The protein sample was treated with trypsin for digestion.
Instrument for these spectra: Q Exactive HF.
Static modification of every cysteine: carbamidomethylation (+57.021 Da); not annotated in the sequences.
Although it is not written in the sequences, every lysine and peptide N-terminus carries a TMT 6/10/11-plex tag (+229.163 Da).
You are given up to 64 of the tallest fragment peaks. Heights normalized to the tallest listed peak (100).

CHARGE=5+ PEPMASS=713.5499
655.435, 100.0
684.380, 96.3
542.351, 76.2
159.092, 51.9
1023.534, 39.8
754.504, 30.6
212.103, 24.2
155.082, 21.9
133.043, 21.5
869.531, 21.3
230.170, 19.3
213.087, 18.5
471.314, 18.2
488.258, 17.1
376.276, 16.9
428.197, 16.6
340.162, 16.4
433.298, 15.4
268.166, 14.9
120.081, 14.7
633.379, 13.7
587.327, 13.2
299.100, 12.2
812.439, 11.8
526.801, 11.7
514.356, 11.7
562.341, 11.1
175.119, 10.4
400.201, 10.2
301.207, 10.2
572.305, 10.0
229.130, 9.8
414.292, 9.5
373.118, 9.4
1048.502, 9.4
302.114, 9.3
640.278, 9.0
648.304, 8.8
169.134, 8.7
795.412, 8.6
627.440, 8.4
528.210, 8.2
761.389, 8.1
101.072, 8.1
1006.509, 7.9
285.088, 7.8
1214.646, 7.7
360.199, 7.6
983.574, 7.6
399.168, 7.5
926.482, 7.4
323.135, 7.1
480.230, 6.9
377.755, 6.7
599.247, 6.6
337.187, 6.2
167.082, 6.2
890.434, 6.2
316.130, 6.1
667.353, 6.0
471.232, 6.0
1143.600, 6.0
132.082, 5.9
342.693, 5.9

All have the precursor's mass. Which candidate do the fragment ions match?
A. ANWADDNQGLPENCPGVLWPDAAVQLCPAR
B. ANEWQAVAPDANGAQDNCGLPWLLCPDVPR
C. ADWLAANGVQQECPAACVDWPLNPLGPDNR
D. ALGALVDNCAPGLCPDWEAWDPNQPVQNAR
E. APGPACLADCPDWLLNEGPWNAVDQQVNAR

D, that is, ALGALVDNCAPGLCPDWEAWDPNQPVQNAR.

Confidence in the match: firm, 99%
What each peak is: 101.072 -> Q immonium; 133.043 -> C(cam) immonium; 155.082 -> internal PG; 159.092 -> W immonium; 175.119 -> y1; 212.103 -> internal PN; 213.087 -> internal PD; 229.130 -> y2-NH3; 230.170 -> cleaved tag; 268.166 -> internal PGL; 301.207 -> b1; 302.114 -> internal DW; 316.130 -> internal WE; 340.162 -> internal PNQ; 342.693 -> y6²⁺; 360.199 -> y3; 373.118 -> internal CPD; 399.168 -> internal PDW; 414.292 -> b2; 428.197 -> internal PGLC; 471.232 -> y4-NH3; 471.314 -> b3; 488.258 -> y4; 514.356 -> a4; 528.210 -> internal PDWE; 542.351 -> b4; 587.327 -> y5; 599.247 -> internal PDWEA; 627.440 -> a5; 640.278 -> internal PGLCPD; 655.435 -> b5; 667.353 -> y6-NH3; 684.380 -> y6; 754.504 -> b6; 795.412 -> y7-NH3; 812.439 -> y7; 869.531 -> b7; 926.482 -> y8; 983.574 -> b8; 1006.509 -> y9-NH3; 1023.534 -> y9; 1143.600 -> b9; 1214.646 -> b10